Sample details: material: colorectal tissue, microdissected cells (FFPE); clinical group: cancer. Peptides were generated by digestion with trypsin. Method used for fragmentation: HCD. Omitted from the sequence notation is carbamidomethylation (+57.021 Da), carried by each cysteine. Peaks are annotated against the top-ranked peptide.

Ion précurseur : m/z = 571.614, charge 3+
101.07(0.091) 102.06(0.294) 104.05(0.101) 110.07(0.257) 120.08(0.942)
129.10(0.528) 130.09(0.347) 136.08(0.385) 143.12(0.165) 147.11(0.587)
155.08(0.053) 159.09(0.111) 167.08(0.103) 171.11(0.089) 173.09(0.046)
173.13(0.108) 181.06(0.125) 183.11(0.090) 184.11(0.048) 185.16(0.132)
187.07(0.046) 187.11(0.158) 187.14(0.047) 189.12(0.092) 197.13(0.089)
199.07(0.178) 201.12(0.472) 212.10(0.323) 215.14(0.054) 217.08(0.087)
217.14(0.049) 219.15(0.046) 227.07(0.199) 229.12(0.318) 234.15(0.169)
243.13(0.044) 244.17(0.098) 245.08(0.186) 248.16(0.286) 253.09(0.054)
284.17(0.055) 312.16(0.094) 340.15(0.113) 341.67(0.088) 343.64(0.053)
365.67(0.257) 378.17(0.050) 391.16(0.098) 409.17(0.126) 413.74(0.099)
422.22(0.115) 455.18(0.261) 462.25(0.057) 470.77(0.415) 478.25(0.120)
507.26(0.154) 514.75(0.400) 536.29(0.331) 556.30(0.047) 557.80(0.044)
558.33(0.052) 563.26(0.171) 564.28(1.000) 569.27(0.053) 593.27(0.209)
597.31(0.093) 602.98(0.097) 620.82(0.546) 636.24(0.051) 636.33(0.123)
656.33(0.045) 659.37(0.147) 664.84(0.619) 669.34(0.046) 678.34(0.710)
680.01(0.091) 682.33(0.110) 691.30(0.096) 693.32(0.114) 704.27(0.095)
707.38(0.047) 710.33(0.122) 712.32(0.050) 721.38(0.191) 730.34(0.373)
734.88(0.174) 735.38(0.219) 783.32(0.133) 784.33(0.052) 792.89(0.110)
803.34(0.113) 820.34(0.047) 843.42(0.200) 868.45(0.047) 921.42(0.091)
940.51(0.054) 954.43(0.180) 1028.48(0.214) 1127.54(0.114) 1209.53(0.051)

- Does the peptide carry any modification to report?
  None.

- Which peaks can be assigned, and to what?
  y1 (147.11) | y2 (234.15) | y7 (868.45) | y8 (1028.48) | y8(2+) (514.75) | y9(2+) (564.28) | y10(2+) (620.82) | y11(2+) (678.34) | y12(2+) (734.88) | b2 (245.08) | y1-18 (129.10) | y1-17 (130.09) | b2-18 (227.07) | b3-18 (340.15) | b4-18 (455.18) | a1 (102.06) | a2 (217.08) | F immonium (120.08) | y12(2+) 13C (735.38)

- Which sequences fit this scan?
  * EDLDIVCERFTTSK (confidence 99%)

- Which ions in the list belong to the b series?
  b2.

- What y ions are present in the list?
  y1, y2, y7, y8, y9, y10, y11 and y12.

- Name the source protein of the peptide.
  DNA mismatch repair protein Mlh1 (MLH1, P40692), residues 71 to 84.